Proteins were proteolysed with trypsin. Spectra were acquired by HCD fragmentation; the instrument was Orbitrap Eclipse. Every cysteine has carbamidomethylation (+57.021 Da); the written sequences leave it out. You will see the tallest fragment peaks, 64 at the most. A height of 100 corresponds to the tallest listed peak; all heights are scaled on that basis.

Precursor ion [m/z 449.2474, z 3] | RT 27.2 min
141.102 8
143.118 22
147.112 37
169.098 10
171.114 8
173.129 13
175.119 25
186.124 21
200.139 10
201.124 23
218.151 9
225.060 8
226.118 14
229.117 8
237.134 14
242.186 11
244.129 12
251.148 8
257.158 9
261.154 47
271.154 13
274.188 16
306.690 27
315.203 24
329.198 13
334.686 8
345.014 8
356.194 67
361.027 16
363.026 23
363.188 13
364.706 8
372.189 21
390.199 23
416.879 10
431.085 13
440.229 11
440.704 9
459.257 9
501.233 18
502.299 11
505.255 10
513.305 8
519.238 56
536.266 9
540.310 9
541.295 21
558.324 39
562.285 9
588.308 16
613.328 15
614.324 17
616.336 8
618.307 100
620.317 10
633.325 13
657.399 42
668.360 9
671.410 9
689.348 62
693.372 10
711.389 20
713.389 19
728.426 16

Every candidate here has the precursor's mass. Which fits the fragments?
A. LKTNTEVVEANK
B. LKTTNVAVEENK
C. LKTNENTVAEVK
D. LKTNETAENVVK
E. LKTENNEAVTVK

B, sequence LKTTNVAVEENK. Matches among the b and y ions: 4 for A, 11 for B, 2 for C, 3 for D and 2 for E.

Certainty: high, 99%
Fragment matches: 618.307 y5; 689.348 y6; 519.238 y4; 261.154 y2; 657.399 b6; 558.324 b5; 147.112 y1; 390.199 y3; 201.124 int(VE-CO); 143.118 int(VA-CO); 541.295 b5-NH3; 372.189 y3-H2O; 501.233 y4-H2O; 728.426 b7; 271.154 b5-NH3(2+); 329.198 b6(2+); 244.129 y2-NH3; 242.186 b2; 540.310 b5-H2O; 229.117 int(VE); 171.114 int(VA)